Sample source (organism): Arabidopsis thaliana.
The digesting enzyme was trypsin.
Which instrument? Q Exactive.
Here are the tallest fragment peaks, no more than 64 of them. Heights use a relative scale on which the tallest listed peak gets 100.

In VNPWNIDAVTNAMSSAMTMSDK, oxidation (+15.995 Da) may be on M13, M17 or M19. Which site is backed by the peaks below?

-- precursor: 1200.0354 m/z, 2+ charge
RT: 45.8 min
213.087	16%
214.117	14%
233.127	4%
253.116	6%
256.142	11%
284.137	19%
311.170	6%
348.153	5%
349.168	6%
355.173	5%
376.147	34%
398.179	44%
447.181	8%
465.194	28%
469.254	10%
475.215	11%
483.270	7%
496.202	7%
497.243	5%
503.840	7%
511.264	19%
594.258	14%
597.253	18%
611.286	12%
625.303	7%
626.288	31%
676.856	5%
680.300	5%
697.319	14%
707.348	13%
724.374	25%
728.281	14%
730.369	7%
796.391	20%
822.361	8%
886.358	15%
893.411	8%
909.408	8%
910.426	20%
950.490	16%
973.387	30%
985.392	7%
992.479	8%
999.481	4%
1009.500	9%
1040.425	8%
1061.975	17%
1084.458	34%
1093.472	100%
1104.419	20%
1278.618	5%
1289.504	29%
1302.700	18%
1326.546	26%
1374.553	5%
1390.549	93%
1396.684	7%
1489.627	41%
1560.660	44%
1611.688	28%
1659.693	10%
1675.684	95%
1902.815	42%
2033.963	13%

The site that agrees with y4 at 496.202 and y5 at 597.253 is M19 and not M17. The ions y5 at 597.253, y8 at 886.358 and y9 at 973.387 fit M19 and not M13. Modification site M19, peptide VNPWNIDAVTNAMSSAMTM(ox)SDK.

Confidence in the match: 99%
Annotation: 214.117 b2 | 256.142 int(PW-CO) | 284.137 int(PW) | 311.170 b3 | 349.168 y3 | 398.179 int(NPW) | 469.254 a4 | 496.202 y4 | 497.243 b4 | 511.264 int(PWNI) | 594.258 b5-NH3 | 597.253 y5 | 611.286 b5 | 626.288 int(PWNID) | 697.319 int(PWNIDA) | 707.348 b6-NH3 | 724.374 b6 | 728.281 y6 | 822.361 b7-NH3 | 886.358 y8 | 893.411 b8-NH3 | 910.426 b8 | 973.387 y9 | 992.479 b9-NH3 | 1009.500 b9 | 1040.425 y10-CH4SO | 1084.458 y20-H2O++ | 1093.472 y20++ | 1104.419 y10 | 1278.618 b12-NH3 | 1289.504 y12 | 1326.546 y13-CH4SO | 1390.549 y13 | 1489.627 y14 | 1560.660 y15 | 1611.688 y16-CH4SO | 1675.684 y16 | 1902.815 y18